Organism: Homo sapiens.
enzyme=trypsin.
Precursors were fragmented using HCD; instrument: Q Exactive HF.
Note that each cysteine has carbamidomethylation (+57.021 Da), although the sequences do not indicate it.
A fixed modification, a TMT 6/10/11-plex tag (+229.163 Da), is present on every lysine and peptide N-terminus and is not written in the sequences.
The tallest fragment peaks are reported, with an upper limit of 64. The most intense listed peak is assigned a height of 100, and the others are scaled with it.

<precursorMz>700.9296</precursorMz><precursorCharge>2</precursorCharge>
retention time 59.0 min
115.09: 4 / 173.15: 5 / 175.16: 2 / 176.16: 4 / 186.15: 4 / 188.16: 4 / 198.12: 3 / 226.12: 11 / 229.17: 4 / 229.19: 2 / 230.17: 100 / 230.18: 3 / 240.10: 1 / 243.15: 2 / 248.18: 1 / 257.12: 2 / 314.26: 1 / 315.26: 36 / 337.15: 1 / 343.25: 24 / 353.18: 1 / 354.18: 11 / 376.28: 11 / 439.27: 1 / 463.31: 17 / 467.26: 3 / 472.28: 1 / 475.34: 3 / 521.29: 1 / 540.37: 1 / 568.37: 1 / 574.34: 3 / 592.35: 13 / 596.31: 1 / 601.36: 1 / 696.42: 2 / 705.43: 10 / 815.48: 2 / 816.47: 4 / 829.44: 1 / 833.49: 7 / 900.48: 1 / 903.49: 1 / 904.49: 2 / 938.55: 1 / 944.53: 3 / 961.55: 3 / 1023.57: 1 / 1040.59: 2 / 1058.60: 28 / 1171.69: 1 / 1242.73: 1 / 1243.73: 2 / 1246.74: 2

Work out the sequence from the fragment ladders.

The precursor's neutral mass is 1399.845 Da, given m/z 700.9296 and charge 2+.

y series from the C-terminal end, starting value H2O + H+ (19.018):
y1 376.28: +357.26 = K(+229.16)
y2 463.31: +87.03 = S
y3 592.35: +129.04 = E
y4 705.43: +113.08 = L/I
y5 833.49: +128.06 = Q
y6 961.55: +128.06 = Q
y7 1058.60: +97.05 = P
Remaining mass between the last y ion and MH+: 342.25 = L/I with the terminal +229.16

We read the b series from the N-terminus, starting from a proton (1.007):
b1 343.25: +342.24 = L/I with the terminal +229.16
b3 568.37: +225.12 = a gap, perhaps P + Q
b4 696.42: +128.05 = Q
b6 938.55: +242.13 = a gap, perhaps E + L/I
Gap from the last b ion to MH+ - H2O: 444.29 = a gap, perhaps K(+229.16) + S

The spectrum matches IPQQLESK, whose calculated mass is 1399.844 Da. Caveat: nothing in these steps tells L from I.

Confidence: confident, 99%
Interpreted peaks: 198.12 [internal PQ-CO]; 226.12 [internal PQ]; 230.17 [whole tag]; 257.12 [internal QQ]; 315.26 [a1]; 343.25 [b1]; 354.18 [internal PQQ]; 376.28 [y1]; 463.31 [y2]; 467.26 [internal PQQL]; 472.28 [y6-H2O++]; 521.29 [y7-NH3++]; 540.37 [a3]; 568.37 [b3]; 574.34 [y3-H2O]; 592.35 [y3]; 596.31 [internal PQQLE]; 696.42 [b4]; 705.43 [y4]; 815.48 [y5-H2O]; 816.47 [y5-NH3]; 833.49 [y5]; 938.55 [b6]; 944.53 [y6-NH3]; 961.55 [y6]; 1040.59 [y7-H2O]; 1058.60 [y7]